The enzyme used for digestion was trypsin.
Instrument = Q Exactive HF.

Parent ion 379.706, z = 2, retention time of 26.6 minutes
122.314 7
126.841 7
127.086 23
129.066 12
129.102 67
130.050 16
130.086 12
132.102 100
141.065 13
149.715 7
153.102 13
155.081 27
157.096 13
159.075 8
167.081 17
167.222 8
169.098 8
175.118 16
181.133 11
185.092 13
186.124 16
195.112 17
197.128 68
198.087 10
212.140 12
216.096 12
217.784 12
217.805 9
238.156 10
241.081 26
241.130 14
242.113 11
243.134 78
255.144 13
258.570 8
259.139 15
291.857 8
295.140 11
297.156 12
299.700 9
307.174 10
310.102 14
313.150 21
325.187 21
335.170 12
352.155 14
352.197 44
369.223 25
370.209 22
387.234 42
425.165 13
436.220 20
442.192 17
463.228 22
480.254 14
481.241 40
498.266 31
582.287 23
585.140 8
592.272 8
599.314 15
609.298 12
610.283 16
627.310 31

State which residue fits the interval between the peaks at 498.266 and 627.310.
Observed 129.044, residue mass 129.043, matched to glutamate (E).

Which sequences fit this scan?
KGPSQEL
Confidence in the match: strong

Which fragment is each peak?
y1 132.102, y2-H2O 243.134, b4-H2O 352.197, b5-NH3 481.241, b5 498.266, b6 627.310, b4 370.209, int PSQ 313.150, int PSQE 442.192, b2 186.124, b6-NH3 610.283, a6 599.314, b5-H2O 480.254, b6-H2O 609.298, int PSQ-H2O 295.140, int GPS 242.113, b2-NH3 169.098

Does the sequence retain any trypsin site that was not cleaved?
Cleavage was missed after K1, for a total of 1.

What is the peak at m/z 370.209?
The signal at m/z 370.209 is annotated b4: the first 4 residues (KGPS), charge 1+.

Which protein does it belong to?
Histone H2A (hta1, Q4WWC6, Aspergillus fumigatus), residues 127 to 133.

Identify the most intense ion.
The m/z 132.102 peak is y1, meaning the last residue (L), charge 1+.